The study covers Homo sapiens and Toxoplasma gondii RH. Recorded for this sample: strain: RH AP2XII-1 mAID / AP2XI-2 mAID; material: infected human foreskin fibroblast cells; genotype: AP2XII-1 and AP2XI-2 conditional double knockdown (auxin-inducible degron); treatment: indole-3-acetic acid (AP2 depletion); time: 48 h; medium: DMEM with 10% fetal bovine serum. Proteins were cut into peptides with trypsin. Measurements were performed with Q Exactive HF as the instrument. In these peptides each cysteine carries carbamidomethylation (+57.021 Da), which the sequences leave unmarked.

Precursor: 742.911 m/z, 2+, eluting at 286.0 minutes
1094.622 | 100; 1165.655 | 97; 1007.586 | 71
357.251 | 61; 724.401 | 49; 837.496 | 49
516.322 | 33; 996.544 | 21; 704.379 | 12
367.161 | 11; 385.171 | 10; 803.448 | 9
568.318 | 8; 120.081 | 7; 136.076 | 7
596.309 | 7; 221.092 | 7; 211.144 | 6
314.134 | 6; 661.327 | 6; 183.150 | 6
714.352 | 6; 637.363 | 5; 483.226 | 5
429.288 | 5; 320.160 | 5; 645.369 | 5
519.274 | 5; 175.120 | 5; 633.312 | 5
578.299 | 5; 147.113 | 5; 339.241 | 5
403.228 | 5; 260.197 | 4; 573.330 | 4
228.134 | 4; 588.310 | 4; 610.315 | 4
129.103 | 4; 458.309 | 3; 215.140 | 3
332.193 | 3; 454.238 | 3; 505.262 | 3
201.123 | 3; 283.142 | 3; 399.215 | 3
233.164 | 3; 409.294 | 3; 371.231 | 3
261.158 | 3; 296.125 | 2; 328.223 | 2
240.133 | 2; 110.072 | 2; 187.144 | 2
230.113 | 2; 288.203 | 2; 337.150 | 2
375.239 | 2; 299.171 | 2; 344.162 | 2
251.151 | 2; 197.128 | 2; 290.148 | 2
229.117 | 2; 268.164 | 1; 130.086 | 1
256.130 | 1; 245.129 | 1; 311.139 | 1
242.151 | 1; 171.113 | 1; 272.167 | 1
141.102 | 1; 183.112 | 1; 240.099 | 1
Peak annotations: {"175.120": "y1 +R", "375.239": "y3 +LS", "637.363": "y5 +YV", "724.401": "y6 +S", "837.496": "y7 +L", "1007.586": "y9 +GL", "1094.622": "y10 +S", "1165.655": "y11 +A", "221.092": "b2 +YG", "320.160": "b3 +V", "245.129": "y2-NH3", "171.113": "int(VA)", "183.112": "int(LS-H2O)", "201.123": "int(LS)", "228.134": "int(GVA)", "371.231": "int(SGLL)", "136.076": "Imm-Y"}
Top hit: YGVASGLLSYVLSR (confidence 99%)
Molecular formula: C68H109N17O20
Share of listed intensity explained: 55%
From protein: Acetyltransferase domain-containing protein (BN1205_074260, B9PKR9)
Protein positions: 131-144
Taxon: Toxoplasma gondii
Observed mass: 1483.807 Da
Stretches of unproven order: Y1-G2, G6-L7, Y10-V11, L12-S13